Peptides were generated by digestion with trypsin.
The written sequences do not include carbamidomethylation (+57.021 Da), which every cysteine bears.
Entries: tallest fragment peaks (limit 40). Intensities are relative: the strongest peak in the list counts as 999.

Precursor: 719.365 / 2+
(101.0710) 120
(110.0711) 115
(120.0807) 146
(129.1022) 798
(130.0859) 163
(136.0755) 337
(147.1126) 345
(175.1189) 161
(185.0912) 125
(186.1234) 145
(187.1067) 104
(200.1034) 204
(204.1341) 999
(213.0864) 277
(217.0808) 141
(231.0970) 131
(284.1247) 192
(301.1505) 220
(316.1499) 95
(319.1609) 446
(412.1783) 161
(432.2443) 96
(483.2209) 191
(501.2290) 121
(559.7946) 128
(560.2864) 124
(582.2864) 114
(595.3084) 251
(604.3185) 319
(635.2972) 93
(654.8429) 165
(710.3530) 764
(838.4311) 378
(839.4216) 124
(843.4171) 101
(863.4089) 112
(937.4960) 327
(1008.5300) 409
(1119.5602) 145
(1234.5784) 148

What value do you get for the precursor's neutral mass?
1436.715 Da, found by subtracting 1.00728 from the m/z and multiplying the difference by 2.

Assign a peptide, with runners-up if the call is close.
ETAQAVKDYLDGK
P(correct): 0.99
Could also be: none found

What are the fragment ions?
101.0710 is imm Q, 129.1022 is y1-H2O, 130.0859 is y1-NH3, 136.0755 is imm Y, 147.1126 is y1, 186.1234 is y2-H2O, 187.1067 is y2-NH3, 200.1034 is int(AQ), 204.1341 is y2, 213.0864 is b2-H2O, 231.0970 is b2, 284.1247 is b3-H2O, 301.1505 is y3-H2O, 319.1609 is y3, 412.1783 is b4-H2O, 432.2443 is y4, 483.2209 is b5-H2O, 501.2290 is b5, 559.7946 is y10-H2O++, 560.2864 is b10++, 582.2864 is b6-H2O, 595.3084 is y5, 604.3185 is y11++, 654.8429 is y12++, 710.3530 is precursor-H2O++, 838.4311 is y7, 843.4171 is b8, 937.4960 is y8, 1008.5300 is y9, 1119.5602 is b10